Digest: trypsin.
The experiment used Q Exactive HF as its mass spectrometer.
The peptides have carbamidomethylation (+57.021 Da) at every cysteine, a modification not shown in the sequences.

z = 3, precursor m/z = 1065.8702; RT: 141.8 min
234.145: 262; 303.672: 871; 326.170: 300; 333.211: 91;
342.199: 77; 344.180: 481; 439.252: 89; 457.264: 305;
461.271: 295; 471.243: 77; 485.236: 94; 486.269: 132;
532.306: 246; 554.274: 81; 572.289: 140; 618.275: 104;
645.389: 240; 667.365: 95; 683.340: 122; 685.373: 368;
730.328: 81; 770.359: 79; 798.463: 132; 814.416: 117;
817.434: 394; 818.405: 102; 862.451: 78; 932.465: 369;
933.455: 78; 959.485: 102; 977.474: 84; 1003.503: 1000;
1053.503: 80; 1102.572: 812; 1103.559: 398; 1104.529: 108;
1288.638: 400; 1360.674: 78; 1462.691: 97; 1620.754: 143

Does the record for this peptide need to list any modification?
Yes, the peptide is modified: oxidation on M16.

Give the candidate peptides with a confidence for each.
ITELLDIEYPIFQGGM[Oxidation]AWVADGDLAGAVSK
Probability correct: 98%

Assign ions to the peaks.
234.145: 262 y2; 303.672: 871 ?; 326.170: 300 b3-H2O; 333.211: 91 y3;
342.199: 77 LLD internal; 344.180: 481 b3; 439.252: 89 b4-H2O; 457.264: 305 b4;
461.271: 295 y5; 471.243: 77 ELLD internal; 485.236: 94 ?; 486.269: 132 PIFQ internal;
532.306: 246 y6; 554.274: 81 ?; 572.289: 140 ?; 618.275: 104 ?;
645.389: 240 y7; 667.365: 95 b6-H2O; 683.340: 122 ?; 685.373: 368 b6;
730.328: 81 ?; 770.359: 79 ?; 798.463: 132 b7; 814.416: 117 ?;
817.434: 394 y9; 818.405: 102 ?; 862.451: 78 ?; 932.465: 369 y10;
933.455: 78 ?; 959.485: 102 ?; 977.474: 84 ?; 1003.503: 1000 y11;
1053.503: 80 y21++; 1102.572: 812 y12; 1103.559: 398 ?; 1104.529: 108 ?;
1288.638: 400 y13; 1360.674: 78 ?; 1462.691: 97 ?; 1620.754: 143 y17

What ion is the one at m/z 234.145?
The identity of the m/z 234.145 peak is y2: the last 2 residues (SK), charge 1+.

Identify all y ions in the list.
y2, y3, y5, y6, y7, y9, y10, y11, y12, y13, y17 and y21.

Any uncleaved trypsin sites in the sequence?
There are none.